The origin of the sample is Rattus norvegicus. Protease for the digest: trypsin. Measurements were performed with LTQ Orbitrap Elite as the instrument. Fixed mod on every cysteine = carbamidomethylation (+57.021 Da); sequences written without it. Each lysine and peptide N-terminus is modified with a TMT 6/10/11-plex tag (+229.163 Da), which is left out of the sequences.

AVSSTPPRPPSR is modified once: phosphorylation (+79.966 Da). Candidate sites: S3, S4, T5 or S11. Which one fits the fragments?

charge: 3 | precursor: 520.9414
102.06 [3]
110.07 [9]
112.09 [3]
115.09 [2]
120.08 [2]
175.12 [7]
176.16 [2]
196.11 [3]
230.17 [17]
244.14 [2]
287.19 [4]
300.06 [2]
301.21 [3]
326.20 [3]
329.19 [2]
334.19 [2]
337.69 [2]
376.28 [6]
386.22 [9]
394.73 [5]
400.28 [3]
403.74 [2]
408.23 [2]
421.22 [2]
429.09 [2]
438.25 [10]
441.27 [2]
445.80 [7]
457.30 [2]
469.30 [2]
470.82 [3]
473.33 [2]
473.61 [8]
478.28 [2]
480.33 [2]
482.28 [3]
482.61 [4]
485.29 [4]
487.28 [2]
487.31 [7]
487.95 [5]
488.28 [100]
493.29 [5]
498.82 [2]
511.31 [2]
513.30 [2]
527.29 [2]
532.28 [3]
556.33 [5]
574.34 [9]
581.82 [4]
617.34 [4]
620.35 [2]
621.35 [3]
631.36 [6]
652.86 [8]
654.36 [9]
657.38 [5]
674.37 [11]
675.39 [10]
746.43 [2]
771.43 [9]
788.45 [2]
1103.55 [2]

The fragment evidence, b8++ at 513.30 and b5 at 675.39, agrees with S11 but not with T5. Putting the modification on S11 matches b8++ at 513.30, b4 at 574.34 and b5 at 675.39; putting it on S4 does not. It is S11, and not S3, that fits b3 at 487.31, b4 at 574.34 and b5 at 675.39. Site assignment: S11 (AVSSTPPRPPS(+79.97)R).

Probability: 0.99
Labelled peaks: 175.12 (y1 +R) | 301.21 (b1 +A) | 400.28 (b2 +V) | 487.31 (b3 +S) | 574.34 (b4 +S) | 675.39 (b5 +T) | 513.30 (b8++ +PPR) | 244.14 (y2-H3PO4) | 438.25 (y4-H3PO4) | 788.45 (y7-H3PO4) | 394.73 (y7-H3PO4++) | 532.28 (y10-H3PO4++) | 581.82 (y11-H3PO4++) | 469.30 (b3-H2O) | 556.33 (b4-H2O) | 657.38 (b5-H2O) | 488.28 (p-H3PO4+++) | 112.09 (immonium R-NH3) | 230.17 (cleaved tag)